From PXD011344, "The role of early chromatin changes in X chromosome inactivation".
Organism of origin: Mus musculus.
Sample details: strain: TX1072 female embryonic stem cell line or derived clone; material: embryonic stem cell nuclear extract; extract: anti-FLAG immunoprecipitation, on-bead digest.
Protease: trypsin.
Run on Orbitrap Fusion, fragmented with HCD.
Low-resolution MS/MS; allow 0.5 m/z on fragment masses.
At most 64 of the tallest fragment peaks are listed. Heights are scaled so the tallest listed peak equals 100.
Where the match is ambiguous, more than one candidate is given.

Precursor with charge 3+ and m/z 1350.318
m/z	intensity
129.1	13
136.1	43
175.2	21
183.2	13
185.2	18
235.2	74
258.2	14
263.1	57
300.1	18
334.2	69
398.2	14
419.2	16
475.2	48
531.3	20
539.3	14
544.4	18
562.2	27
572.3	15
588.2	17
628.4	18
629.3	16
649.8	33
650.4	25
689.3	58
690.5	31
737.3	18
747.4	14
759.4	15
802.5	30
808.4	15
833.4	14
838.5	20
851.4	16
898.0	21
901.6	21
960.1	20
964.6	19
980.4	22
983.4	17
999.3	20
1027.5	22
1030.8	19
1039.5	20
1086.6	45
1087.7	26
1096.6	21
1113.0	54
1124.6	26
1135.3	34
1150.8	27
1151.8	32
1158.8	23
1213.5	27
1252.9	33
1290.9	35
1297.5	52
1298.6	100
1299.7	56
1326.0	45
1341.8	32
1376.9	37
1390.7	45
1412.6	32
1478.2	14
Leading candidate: YVALDFEQEMATAASSSSLEKSYELPDGQVITIGNER [99%]
Calculated mass: 4047.9259 Da; Measured neutral mass: 4047.932 Da; Termini: one end was not made by the enzyme; Order not fixed by the main ion series: Y1-V2, L4-D5, F6-E7, Q8-M10, A14-S15, S18-E20, K21-L25, P26-D27, G28-Q29, G34-E36
Peak annotations:
| m/z | ion |
|---|---|
| 1298.6 | y12 |
| 235.2 | a2 |
| 334.2 | b3 |
| 689.3 | y6 |
| 263.1 | b2 |
| 1299.7 | y12 M+1 |
| 1297.5 | b11 |
| 475.2 | y4 |
| 1086.6 | y10 |
| 1326.0 | y25++ |
| 136.1 | immonium Y |
| 1376.9 | y26++ |
| 1290.9 | y24++ |
| 649.8 | y12++ or b11++ |
| 1412.6 | y27++ |
| 690.5 | y6 M+1 |
| 802.5 | y7 |
| 562.2 | b5 |
| 1124.6 | y20++ |
| 1087.7 | y10 M+1 |
| 175.2 | y1 |
| 901.6 | y8 |
| 838.5 | b7 |
| 960.1 | y17++ |
| 588.2 | y5 |
| 419.2 | a4 |
| 808.4 | y22+++ |